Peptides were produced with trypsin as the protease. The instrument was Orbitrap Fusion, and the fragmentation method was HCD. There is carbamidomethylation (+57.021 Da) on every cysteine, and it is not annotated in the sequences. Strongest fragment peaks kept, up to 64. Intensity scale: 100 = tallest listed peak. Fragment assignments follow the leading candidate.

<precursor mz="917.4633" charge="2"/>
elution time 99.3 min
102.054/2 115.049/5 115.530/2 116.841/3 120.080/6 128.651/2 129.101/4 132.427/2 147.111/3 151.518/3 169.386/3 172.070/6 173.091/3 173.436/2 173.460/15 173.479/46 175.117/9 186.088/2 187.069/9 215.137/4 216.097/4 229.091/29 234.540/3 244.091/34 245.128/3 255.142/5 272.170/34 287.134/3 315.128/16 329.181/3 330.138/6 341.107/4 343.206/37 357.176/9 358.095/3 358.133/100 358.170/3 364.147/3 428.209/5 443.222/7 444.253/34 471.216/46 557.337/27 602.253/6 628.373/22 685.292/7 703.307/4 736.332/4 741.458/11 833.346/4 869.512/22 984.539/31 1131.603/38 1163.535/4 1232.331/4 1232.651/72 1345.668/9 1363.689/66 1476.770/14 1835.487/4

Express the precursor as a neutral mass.
1832.912 Da. Working: subtract the proton mass 1.00728 from the m/z, then multiply by 2.

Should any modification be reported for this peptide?
Yes: carbamylation on the N-terminus.

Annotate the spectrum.
y1	175.117
y2	272.170
y3	343.206
y4	444.253
y5	557.337
y6	628.373
y7	741.458
y8	869.512
y9	984.539
y10	1131.603
y11	1232.651
y12	1363.689
y13	1476.770
b1	115.049
b2	172.070
b3	229.091
b4	358.133
b5	471.216
b6	602.253
b7	703.307
y2-NH3	255.142
b7-H2O	685.292
a4	330.138
a5	443.222
TA internal	173.091
GE internal	187.069
LT internal	215.137
DQ-CO internal	216.097
DQ internal	244.091
IM internal	245.128
DQL internal	357.176
TFD internal	364.147
DQLA internal	428.209
Imm-E	102.054
Imm-F	120.080

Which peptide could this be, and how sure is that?
[Carbamyl]-AGGEIMTFDQLALTAPR (high)

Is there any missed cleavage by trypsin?
Zero missed sites.

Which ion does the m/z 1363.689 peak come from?
Ion: y12. m/z: 1363.689. Corresponds to the last 12 residues (MTFDQLALTAPR), charge 1+.